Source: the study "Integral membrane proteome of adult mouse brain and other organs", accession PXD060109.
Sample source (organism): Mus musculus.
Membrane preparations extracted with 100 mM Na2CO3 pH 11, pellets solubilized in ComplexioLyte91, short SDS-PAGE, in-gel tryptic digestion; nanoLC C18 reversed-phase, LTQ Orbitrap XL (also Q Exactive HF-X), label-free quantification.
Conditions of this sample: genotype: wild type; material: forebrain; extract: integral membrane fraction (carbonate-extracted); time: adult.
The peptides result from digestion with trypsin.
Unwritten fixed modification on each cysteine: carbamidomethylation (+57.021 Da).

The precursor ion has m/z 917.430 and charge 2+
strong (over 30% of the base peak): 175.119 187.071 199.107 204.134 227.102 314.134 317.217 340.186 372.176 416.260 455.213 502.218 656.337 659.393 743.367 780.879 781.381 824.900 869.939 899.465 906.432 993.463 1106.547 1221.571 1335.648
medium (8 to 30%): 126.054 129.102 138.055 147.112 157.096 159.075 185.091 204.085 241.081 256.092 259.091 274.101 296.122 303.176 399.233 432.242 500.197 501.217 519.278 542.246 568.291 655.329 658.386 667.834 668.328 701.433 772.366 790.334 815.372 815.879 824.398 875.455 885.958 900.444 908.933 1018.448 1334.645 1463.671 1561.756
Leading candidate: GESPELDLSYSHSDLGK
Match confidence: very strong
Also possible: -
Modifications: none
Chemical formula: C78H120N20O31
Calculated monoisotopic mass: 1832.8428 Da
Explained intensity: 65%
Cleavages seen: 14 of 16
From protein: Myelin-associated glycoprotein (Mag, P20917)
Residues: 589-605
Species: Mus musculus
Observed mass: 1832.845 Da
Order not shown by the fragments: G1-E2, P4-E5
Ions assigned:
129.102	y1-H2O
147.112	y1
157.096	int. SP-CO
159.075	a2
185.091	int. SP
187.071	b2
199.107	int. PE-CO
204.134	y2
227.102	int. PE
256.092	b3-H2O
274.101	b3
296.122	int. ESP-H2O
314.134	int. ESP
317.217	y3
340.186	int. PEL
432.242	y4
455.213	int. PELD
500.197	b5
519.278	y5
655.329	int. PELDLS
656.337	y6
667.834	y12++
743.367	y7
772.366	y14-NH3++
780.879	y14++
781.381	y14++ iso1
824.398	y15++
824.900	y15++ iso1
906.432	y8
993.463	y9
1106.547	y10
1221.571	y11
1334.645	y12
1335.648	y12 iso1